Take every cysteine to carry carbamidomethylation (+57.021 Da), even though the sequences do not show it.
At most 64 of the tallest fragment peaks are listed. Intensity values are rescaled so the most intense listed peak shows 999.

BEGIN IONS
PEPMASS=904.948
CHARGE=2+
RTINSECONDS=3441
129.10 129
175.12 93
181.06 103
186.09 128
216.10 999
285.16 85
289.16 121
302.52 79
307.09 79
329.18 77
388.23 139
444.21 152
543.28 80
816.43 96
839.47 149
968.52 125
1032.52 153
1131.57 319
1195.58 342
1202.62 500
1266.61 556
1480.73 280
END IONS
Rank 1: SQIDVAYESPM(ox)AIVNR (99%)
PTMs: oxidation on M11; Molecular formula: C77H125N21O27S; Bonds covered: 10 of 15; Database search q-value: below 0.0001; Protein match: Pantetheine-phosphate adenylyltransferase (coaD, A0ACD4B1J3); Location: 97-112; Order not shown by the fragments: S1-Q2, E8-S9, P10-I13
Explained peaks: 175.12: y1, 289.16: y2, 388.23: y3, 816.43: y7, 1032.52: y9, 1195.58: y10, 1266.61: y11, 1480.73: y13, 216.10: b2, 329.18: b3, 444.21: b4, 543.28: b5, 839.47: y8-CH4SO, 968.52: y9-CH4SO, 1202.62: y11-CH4SO

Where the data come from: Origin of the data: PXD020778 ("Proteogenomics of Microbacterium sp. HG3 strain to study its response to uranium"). The sample derives from Microbacterium sp. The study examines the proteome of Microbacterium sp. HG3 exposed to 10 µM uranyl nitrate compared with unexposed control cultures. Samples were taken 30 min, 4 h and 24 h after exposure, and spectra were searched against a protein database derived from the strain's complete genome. Recorded for this sample: strain: HG3. Proteins were proteolysed with trypsin. Data were collected on Q Exactive HF.